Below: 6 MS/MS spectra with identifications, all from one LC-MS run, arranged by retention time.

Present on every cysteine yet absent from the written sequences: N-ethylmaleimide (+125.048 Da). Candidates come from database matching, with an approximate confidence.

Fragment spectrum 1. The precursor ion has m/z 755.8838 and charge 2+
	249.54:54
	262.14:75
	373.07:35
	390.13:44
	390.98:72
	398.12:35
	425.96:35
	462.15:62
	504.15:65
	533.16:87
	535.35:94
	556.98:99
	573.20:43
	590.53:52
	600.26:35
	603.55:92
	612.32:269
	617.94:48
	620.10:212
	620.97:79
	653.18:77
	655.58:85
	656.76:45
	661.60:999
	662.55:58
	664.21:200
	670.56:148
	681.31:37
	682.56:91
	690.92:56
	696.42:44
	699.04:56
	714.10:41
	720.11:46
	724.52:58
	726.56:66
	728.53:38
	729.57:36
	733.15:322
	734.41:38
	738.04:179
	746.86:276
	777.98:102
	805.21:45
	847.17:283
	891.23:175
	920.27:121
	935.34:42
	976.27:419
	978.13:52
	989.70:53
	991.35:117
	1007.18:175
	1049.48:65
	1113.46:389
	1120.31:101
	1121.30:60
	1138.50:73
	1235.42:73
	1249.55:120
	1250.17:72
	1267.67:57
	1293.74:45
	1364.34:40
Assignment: LGVQHENLSAAESR
Probability correct: 99%
Competing matches: none
Measured neutral mass: 1509.753 Da
Annotated peaks:
661.60	y12-H2O 2+
976.27	y9
1113.46	y10
733.15	y7
847.17	y8
746.86	p-H2O 2+
612.32	y11-H2O 2+
620.10	y6
664.21	b6
891.23	b8
670.56	y12 2+
1249.55	b12
777.98	b7
1120.31	b11
556.98	y10 2+
535.35	b5
533.16	y5
620.97	y6 iso1
262.14	y2
390.98	y3
1049.48	b10
462.15	y4
1121.30	b11 iso1
978.13	b9
373.07	y3-H2O
398.12	b4

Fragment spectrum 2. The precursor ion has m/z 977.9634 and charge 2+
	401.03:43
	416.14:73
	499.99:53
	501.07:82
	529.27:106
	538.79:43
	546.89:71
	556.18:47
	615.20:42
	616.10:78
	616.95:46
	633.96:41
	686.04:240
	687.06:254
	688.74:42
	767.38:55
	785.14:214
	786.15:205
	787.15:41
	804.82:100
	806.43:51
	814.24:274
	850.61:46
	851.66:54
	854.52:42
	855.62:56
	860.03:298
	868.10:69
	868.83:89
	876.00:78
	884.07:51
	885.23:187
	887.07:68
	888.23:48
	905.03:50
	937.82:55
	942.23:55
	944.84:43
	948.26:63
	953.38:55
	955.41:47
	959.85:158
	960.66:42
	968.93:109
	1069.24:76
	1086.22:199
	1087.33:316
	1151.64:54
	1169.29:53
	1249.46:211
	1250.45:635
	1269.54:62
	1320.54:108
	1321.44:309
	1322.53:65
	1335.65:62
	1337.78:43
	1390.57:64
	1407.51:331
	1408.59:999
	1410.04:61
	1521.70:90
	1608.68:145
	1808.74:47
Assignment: AFQSISAYDSVVADDTHK selected as M+1
Probability correct: 99%
Competing matches: none
Measured neutral mass: 1953.912 Da (M+1 peak)
Annotated peaks:
1250.45	b12-H2O
1407.51	y13
1321.44	b13-H2O
687.06	b7-H2O
686.04	y6
785.14	y7
1249.46	y11
1086.22	y10
1320.54	y12
529.27	b5-H2O
804.82	y15 2+
868.83	y16 2+
616.10	b6-H2O
1069.24	y10-NH3
416.14	b4-H2O
1390.57	y13-NH3
953.38	y9-H2O
767.38	y7-H2O
499.99	y4
1169.29	b11
955.41	a9
615.20	y5

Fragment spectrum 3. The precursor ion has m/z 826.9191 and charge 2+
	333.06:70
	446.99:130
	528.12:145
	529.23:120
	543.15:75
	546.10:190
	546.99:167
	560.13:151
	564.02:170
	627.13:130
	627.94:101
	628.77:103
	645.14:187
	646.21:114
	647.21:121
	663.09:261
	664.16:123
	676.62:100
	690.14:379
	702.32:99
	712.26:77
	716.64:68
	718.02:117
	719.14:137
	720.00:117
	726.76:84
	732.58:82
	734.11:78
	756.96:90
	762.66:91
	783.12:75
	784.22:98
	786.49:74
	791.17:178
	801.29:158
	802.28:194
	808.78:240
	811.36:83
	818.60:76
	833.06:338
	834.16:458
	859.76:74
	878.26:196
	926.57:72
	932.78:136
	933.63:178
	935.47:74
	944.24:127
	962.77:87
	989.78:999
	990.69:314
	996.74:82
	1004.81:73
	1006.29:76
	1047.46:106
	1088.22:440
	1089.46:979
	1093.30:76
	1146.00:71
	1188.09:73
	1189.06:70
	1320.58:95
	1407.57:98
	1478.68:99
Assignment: FESTVVGVDASNLSAR selected as M+1
Probability correct: 99%
Competing matches: none
Measured neutral mass: 1651.824 Da (M+1 peak)
Annotated peaks:
1088.22	y11
833.06	y8
663.09	b6
546.10	b5-H2O
645.14	b6-H2O
791.17	a8
564.02	b5
801.29	b8-H2O
560.13	y5
446.99	b4-H2O
664.16	b6 iso1
647.21	y6
718.02	y7
702.32	b7-H2O
543.15	y5-NH3
333.06	y3

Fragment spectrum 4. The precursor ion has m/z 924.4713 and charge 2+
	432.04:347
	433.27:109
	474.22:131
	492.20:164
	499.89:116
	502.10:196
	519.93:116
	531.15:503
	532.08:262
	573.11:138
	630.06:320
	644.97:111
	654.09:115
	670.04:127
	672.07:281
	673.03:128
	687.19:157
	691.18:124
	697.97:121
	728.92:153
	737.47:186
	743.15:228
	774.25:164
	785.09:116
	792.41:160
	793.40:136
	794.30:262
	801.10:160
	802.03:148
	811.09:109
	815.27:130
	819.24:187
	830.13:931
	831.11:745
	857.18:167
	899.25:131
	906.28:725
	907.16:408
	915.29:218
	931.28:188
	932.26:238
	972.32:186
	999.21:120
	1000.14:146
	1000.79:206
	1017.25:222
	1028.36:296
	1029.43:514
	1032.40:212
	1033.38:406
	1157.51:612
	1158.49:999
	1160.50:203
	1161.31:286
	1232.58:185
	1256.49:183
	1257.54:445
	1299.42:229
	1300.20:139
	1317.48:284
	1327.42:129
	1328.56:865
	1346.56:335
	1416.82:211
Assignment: FLIQNAQTTPLQ[Deamidated]ESEK
Probability correct: 95%
Competing matches: none
Measured neutral mass: 1846.928 Da
Annotated peaks:
1033.38	y9
1346.56	y12
1161.31	y10
794.30	y14 2+
932.26	y8
1017.25	b9
502.10	b4
1232.58	y11
492.20	y4
687.19	b6
899.25	b8-NH3
474.22	a4 or y4-H2O
815.27	b7
670.04	b6-NH3
999.21	b9-H2O

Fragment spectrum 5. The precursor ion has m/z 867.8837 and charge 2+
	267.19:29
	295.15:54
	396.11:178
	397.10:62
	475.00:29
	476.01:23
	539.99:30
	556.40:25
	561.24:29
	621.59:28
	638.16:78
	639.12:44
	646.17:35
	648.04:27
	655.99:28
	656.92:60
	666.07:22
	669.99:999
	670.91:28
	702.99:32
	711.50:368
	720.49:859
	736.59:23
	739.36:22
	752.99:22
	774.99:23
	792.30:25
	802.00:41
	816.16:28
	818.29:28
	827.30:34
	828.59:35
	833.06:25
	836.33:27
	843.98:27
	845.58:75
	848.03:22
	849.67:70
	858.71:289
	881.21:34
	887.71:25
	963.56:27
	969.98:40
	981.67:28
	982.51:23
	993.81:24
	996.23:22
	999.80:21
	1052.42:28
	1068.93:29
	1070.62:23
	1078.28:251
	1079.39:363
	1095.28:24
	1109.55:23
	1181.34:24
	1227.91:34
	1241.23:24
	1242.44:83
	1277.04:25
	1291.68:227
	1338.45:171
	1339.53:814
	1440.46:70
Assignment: MYTPYPENMMESIK selected as M+1
Probability correct: 98%
Competing matches: none
Measured neutral mass: 1733.753 Da (M+1 peak)
Annotated peaks:
669.99	y11 2+
720.49	y12 2+
711.50	y12-H2O 2+
1078.28	y9
396.11	b3
1338.45	y11
638.16	b5-H2O
397.10	b3 iso1
295.15	b2
475.00	b4-H2O
996.23	b8

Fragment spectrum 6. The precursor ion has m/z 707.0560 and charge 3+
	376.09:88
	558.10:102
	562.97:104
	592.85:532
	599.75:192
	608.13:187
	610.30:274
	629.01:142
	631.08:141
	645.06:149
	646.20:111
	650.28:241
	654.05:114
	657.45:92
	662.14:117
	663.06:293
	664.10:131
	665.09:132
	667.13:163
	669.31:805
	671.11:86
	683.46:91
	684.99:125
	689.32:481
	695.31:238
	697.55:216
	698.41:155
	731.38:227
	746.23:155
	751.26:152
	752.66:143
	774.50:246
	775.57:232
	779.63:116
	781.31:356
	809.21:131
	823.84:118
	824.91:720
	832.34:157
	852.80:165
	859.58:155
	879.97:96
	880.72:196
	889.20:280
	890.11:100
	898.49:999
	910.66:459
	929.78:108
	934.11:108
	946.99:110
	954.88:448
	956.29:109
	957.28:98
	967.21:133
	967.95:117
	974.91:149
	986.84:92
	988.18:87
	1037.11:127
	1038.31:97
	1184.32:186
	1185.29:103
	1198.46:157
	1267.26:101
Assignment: LPIFSGN[Deamidated]GLPHDQLAAQIVK
Probability correct: 95%
Competing matches: none
Measured neutral mass: 2118.146 Da
Annotated peaks:
898.49	y17 2+
669.31	y19 3+
824.91	y16 2+
689.32	b13 2+
954.88	y18 2+
781.31	b15 2+ or y15 2+
610.30	y11 2+
695.31	y13 2+
667.13	y12 2+
746.23	b14 2+

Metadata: Digestion was done with trypsin. For these measurements the instrument was Orbitrap Fusion Lumos and fragmentation was done by CID. MS2 resolution: low (0.5 m/z tolerance).